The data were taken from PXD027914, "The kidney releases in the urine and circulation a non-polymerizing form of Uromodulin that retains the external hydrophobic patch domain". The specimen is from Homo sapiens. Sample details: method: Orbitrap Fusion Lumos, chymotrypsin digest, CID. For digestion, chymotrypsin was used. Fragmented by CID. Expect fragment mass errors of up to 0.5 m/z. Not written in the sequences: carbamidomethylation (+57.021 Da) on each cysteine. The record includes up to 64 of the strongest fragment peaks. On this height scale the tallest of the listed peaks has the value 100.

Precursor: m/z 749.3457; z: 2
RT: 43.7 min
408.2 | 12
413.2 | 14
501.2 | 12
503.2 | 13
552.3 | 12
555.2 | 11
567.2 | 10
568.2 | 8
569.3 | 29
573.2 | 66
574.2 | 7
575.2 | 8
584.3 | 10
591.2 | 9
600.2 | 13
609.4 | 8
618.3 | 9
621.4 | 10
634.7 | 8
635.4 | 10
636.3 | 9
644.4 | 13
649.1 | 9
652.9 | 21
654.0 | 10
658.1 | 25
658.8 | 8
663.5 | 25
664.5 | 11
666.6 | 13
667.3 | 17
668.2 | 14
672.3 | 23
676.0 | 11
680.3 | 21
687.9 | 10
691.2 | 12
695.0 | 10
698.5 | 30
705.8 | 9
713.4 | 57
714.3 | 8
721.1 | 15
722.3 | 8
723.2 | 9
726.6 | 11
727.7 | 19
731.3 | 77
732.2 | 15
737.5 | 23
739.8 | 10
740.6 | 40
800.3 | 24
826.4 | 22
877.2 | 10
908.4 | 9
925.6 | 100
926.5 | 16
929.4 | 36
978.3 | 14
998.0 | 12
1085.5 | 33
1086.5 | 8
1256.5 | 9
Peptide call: IKNNVEQVCCSF (confident)
Modifications: only the fixed ones | Elemental formula: C62H100N18O21S2 | Share of listed intensity explained: 44% | Backbone bonds with an ion: 6 of 11 | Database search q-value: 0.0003 | From protein: Collagen alpha-1(VI) chain (COL6A1, P12109) | Organism: Homo sapiens | Neutral mass: 1496.677 Da | Peptide ends: one end was not made by the enzyme
Peak assignments:
y3: 413.2
b5-NH3: 552.3
y4-H2O: 555.2
b5: 569.3
y4: 573.2
y4 M+1: 574.2
y5: 672.3
b6-H2O: 680.3
b6: 698.5
prec-H2O++: 740.6
y6: 800.3
b7: 826.4
b8-NH3: 908.4
b8: 925.6
b8 M+1: 926.5
y7: 929.4
b9: 1085.5
b9 M+1: 1086.5
y10: 1256.5